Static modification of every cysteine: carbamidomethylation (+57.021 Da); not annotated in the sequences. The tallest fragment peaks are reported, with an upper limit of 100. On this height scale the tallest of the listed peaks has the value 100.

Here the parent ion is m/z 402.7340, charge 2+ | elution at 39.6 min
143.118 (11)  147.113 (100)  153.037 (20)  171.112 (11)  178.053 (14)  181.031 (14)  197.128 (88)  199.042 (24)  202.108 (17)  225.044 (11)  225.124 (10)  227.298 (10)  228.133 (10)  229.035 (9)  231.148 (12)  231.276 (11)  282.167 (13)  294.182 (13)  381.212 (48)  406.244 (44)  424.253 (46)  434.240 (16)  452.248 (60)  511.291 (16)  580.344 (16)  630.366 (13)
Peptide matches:
- [Gln->pyro-Glu]-QIKASFK (almost certain)
Modified residues: cyclisation to pyroglutamate on the N-terminus; Chemical formula: C38H61N9O10; Mass error: -0.9 ppm; Bonds covered: 5 of 6; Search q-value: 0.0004; Protein match: Carbonic anhydrase 2 (CA2, P00918); Species: Homo sapiens
Fragment assignments:
y1: 147.11
a2: 197.13
b2: 225.12
y5-NH3++: 282.17
y2: 294.18
y3: 381.21
b4-H2O: 406.24
b4: 424.25
y4-H2O: 434.24
y4: 452.25
b5: 511.29
y5: 580.34

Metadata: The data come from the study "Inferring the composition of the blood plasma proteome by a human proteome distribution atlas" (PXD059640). Species of origin: Homo sapiens. Enzymatic digestion was performed using trypsin. How were the spectra acquired? On Q Exactive, using HCD.